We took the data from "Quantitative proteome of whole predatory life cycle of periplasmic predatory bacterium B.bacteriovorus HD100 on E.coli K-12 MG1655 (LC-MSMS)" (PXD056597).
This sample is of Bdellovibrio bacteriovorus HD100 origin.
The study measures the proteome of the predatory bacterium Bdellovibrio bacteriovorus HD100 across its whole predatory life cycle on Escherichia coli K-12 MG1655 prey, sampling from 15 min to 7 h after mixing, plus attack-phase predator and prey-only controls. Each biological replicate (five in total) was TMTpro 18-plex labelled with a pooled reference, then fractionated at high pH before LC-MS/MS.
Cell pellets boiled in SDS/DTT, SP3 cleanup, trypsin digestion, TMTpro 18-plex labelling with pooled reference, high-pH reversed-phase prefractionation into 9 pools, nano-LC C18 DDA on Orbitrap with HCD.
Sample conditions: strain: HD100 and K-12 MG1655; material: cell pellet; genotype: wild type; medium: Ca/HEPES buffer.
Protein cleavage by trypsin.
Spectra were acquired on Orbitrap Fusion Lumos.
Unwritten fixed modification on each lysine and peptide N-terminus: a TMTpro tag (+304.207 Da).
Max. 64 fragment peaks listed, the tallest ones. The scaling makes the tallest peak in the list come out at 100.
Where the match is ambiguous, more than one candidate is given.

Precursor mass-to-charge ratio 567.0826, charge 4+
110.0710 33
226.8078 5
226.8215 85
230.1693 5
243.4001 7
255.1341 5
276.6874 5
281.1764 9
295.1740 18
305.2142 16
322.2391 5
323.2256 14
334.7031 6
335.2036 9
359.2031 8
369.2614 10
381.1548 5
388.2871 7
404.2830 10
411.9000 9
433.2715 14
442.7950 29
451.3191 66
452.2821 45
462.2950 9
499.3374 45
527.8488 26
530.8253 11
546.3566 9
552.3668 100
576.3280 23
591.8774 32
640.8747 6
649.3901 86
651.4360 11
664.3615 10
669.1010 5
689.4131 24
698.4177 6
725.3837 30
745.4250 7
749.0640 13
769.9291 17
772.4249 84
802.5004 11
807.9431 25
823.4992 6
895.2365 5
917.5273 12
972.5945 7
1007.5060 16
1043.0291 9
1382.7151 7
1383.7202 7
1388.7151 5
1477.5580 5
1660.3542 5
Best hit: KFLGQDMDAVTK, 99%
Mods: only the fixed ones | Formula: C83[13C]21H172N18[15N]6O28S | Theoretical neutral mass: 2264.3020 Da | Mass error: -0.3 ppm | Cleavages seen: 10 of 11 | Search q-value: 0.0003 | Protein match: Oxidase-related protein (cbaB, Q6MI75) | Protein positions: 281-292 | Organism: Bdellovibrio bacteriovorus | Residues whose order the peaks leave open: M7-D8
Peak assignments: {"276.6874": "y2++", "305.2142": "tag ion", "369.2614": "b1++", "442.7950": "b2++", "451.3191": "y1", "499.3374": "b3++", "527.8488": "b4++", "552.3668": "y2", "591.8774": "b5++", "640.8747": "b6-NH3++", "649.3901": "b6++", "651.4360": "y3", "772.4249": "b8++", "807.9431": "b9++"}